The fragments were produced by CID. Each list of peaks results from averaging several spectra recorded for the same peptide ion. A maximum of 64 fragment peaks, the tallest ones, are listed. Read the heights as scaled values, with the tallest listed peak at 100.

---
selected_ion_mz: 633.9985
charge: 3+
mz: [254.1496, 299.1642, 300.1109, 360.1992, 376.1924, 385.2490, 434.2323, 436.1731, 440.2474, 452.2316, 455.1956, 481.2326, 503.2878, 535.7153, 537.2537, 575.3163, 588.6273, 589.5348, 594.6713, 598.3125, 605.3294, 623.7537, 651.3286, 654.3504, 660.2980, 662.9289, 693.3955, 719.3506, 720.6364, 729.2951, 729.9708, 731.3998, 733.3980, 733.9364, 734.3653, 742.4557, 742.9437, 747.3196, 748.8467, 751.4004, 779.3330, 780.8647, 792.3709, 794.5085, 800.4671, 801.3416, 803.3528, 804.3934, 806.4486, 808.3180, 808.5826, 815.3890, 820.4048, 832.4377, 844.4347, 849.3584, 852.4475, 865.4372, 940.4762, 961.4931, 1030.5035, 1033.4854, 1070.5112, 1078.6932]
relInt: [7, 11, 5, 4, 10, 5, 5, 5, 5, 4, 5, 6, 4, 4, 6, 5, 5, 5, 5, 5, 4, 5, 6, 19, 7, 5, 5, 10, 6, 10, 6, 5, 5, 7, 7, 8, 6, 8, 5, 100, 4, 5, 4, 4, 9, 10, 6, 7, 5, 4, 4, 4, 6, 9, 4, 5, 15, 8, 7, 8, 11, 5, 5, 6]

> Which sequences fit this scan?
GILSGFSGLESTPGPDLPR
Assignment confidence: very high

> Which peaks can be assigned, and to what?
751.4004,y7
654.3504,y6
852.4475,y8
299.1642,y5^2
1030.5035,b11-H2O
376.1924,y7^2
719.3506,b8
832.4377,b9
865.4372,y17^2
961.4931,b10
734.3653,y7-NH3
575.3163,b6
385.2490,y3
733.3980,y7-H2O